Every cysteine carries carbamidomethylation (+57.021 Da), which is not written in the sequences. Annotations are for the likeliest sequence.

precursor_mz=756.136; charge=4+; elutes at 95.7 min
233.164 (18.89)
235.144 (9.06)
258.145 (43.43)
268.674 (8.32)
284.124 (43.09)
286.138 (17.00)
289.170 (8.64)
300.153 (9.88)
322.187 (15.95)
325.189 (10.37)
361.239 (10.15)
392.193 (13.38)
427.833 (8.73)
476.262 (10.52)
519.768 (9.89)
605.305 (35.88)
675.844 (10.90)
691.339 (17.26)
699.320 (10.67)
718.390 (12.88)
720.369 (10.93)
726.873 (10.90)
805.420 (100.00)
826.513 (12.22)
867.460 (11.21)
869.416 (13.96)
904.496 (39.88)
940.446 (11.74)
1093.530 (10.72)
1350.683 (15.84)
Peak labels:
233.164 → a2
300.153 → int(VAE)
361.239 → y3
392.193 → int(PFF)
476.262 → y4
605.305 → y5
675.844 → y12++
691.339 → int(PFFVAE)
718.390 → y6
720.369 → b6
805.420 → y7
904.496 → y8
1350.683 → y12
Peptide matches:
  FLSQPFFVAEIFTGSPGEYVSLEDTIK - good
Modifications: none | Elemental formula: C143H209N29O43 | Calculated monoisotopic mass: 3020.5059 Da | Bond coverage: 8 of 26 | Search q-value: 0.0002

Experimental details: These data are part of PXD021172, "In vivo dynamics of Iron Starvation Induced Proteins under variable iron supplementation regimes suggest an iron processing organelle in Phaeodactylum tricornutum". Sample species: Phaeodactylum tricornutum. Experimental condition: material: cells. Cleaved with trypsin. The spectra were recorded on Q Exactive Plus.